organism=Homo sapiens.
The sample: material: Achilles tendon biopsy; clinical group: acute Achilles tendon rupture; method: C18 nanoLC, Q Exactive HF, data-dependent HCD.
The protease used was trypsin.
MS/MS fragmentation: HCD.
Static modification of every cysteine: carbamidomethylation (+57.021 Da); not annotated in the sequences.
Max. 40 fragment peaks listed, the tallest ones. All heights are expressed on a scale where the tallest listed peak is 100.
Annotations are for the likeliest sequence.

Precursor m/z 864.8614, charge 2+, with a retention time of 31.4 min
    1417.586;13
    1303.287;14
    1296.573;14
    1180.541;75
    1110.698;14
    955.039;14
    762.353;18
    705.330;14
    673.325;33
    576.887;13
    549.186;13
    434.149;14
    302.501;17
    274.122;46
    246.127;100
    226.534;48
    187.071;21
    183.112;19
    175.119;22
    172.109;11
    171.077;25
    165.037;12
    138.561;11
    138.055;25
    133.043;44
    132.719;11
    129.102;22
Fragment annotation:
133.043 a1+
175.119 y1+
246.127 a2+
274.122 b2+
434.149 b3+
549.186 b4+
705.330 y6+
762.353 y7+
1180.541 y11+
Peptide matches: {"CLCDPGYTGPTCATR": "probable, 90%"}
Mods: only the fixed ones; Molecular formula: C69H109N21O25S3; Precursor mass error: +1.0 ppm; Share of listed intensity explained: 50%; Backbone bonds with an ion: 6 of 14; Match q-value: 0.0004; Protein match: Tenascin-X (TNXB, P22105); Residues: 636-650; Protein's organism: Homo sapiens; Precursor neutral mass: 1727.708 Da; Stretches of unproven order: C1-L2, P5-T8, P10-T14